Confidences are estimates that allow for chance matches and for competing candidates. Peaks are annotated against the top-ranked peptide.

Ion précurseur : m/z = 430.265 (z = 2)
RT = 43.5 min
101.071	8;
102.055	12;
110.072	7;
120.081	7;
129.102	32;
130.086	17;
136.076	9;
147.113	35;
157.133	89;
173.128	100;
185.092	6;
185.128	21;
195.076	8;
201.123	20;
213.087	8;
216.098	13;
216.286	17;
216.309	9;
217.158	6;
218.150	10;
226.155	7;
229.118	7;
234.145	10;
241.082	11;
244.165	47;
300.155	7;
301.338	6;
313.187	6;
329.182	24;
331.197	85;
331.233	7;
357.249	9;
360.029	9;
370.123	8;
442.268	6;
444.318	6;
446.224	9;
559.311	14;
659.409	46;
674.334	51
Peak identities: 147.11 y1 | 218.15 y2 | 331.23 y3 | 444.32 y4 | 659.41 y6 | 201.12 b2 | 129.10 y1-H2O | 130.09 y1-NH3 | 173.13 a2 | 329.18 int. SQL | 442.27 int. SQLL | 101.07 imm(Q)
Interpretation: TVSQLLAK (0.99)
Mods: none
Chemical formula: C38H70N10O12
Explained intensity: 38%
Cleavages seen: 5 of 7
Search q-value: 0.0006
Protein: Semaphorin-4D (Sema4d, O09126)
Residues: 634-641
Organism: Mus musculus
Neutral mass: 858.515 Da
Stretches of unproven order: T1-V2, S3-Q4
Further peaks fit a co-eluting peptide: ALDLDPSK/2 at m/z 429.73, with 185.13 b2 | 234.15 y2 | 300.16 b3 | 331.20 y3 | 446.22 y4 | 559.31 y5 | 674.33 y6

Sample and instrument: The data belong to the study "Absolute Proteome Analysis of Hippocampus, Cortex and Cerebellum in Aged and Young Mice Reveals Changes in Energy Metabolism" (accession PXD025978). The sample was prepared from Mus musculus. Conditions of this sample: strain: C57BL/10J; extract: SDS lysate, MED FASP LysC and trypsin digest. The protease here was trypsin. Instrument: Q Exactive HF, HCD.